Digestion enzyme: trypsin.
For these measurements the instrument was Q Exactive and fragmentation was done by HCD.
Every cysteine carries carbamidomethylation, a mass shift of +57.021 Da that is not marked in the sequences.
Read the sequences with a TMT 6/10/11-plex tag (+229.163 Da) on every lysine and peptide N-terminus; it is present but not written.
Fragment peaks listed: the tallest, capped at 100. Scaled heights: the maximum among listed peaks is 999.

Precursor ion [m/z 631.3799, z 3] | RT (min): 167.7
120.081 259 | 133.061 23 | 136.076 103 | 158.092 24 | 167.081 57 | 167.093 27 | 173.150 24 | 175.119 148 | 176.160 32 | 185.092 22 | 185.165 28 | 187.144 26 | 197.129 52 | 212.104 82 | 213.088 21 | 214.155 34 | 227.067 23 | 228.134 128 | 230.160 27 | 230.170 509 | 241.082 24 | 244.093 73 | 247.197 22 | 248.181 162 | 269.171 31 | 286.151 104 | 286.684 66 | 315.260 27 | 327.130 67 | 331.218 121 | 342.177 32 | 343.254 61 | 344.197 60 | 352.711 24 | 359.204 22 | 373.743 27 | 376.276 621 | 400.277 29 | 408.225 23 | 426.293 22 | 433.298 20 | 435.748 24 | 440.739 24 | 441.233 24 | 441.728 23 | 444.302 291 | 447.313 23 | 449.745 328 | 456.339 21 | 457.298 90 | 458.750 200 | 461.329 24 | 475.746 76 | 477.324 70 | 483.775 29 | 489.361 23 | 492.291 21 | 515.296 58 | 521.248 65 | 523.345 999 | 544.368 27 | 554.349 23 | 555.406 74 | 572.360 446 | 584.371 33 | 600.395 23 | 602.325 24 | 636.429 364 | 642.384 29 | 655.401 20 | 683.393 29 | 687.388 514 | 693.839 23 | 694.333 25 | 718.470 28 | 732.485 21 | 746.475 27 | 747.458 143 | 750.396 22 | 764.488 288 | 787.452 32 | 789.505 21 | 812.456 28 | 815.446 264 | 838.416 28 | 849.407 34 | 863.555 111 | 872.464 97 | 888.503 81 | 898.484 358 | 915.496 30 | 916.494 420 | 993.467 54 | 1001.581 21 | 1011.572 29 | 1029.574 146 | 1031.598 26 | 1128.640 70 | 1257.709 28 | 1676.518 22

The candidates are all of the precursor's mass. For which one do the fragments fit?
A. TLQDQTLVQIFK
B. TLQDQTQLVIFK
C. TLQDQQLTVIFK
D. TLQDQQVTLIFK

Select A (TLQDQTLVQIFK). A count of matched b and y ions gives 13 for A, 9 for B, 8 for C and 8 for D.

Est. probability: 0.99
Peak identities: 376.276 = y1, 523.345 = y2, 636.429 = y3, 764.488 = y4, 863.555 = y5, 331.218 = b1, 444.302 = b2, 572.360 = b3, 687.388 = b4, 815.446 = b5, 916.494 = b6, 1029.574 = b7, 1128.640 = b8, 746.475 = y4-H2O, 747.458 = y4-NH3, 426.293 = b2-H2O, 554.349 = b3-H2O, 898.484 = b6-H2O, 1011.572 = b7-H2O, 544.368 = a3, 787.452 = a5, 888.503 = a6, 1001.581 = a7, 228.134 = internal-VQ, 244.093 = internal-QD, 120.081 = imm F, 230.170 = intact tag